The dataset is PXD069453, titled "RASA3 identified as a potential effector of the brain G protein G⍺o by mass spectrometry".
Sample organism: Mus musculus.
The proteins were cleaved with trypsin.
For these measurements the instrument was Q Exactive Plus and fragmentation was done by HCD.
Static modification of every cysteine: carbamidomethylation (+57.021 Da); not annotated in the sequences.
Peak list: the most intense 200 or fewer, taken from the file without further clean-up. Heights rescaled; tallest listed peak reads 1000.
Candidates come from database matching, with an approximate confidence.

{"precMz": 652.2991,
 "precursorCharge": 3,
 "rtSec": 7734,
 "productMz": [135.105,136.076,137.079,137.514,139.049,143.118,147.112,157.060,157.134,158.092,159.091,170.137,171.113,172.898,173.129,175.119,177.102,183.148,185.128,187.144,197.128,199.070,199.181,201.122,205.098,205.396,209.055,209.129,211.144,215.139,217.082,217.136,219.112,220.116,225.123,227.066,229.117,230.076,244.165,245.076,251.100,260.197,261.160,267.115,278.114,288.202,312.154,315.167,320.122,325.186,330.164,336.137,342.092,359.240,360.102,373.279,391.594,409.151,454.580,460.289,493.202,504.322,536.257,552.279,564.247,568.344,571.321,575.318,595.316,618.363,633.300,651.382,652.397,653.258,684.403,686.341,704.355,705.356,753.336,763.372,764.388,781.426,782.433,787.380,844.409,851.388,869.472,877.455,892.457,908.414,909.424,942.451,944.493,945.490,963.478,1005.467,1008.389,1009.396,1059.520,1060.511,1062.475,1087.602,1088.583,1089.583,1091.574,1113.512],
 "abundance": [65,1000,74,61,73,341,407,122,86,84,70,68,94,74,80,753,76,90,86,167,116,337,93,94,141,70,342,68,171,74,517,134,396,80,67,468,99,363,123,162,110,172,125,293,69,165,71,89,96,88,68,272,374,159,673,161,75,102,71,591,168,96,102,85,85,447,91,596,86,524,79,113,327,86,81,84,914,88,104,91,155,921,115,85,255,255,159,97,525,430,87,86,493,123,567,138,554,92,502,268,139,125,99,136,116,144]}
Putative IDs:
1) FGMLDTIDGPGM(ox)EDTALR | confident, 99%
Formula: C82H131N21O30S2
Precursor mass error: -2.9 ppm
Matched intensity: 25%
Backbone bonds with an ion: 13 of 17
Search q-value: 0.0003
Order not fixed by the main ion series: F1-G2, L4-D5, T6-D8
Assigned peaks:
158.092 y1-NH3
175.119 y1
177.102 a2
205.098 b2
288.202 y2
312.154 LDT-H2O internal
330.164 LDT internal
336.137 b3
359.240 y3
460.289 y4
564.247 b5
575.318 y5
686.341 y6-H2O
704.355 y6
705.356 y6 isotope
844.409 y8-CH4SO
851.388 y7
908.414 y8
909.424 y8 isotope
1005.467 y9
1062.475 y10
1113.512 y11-CH4SO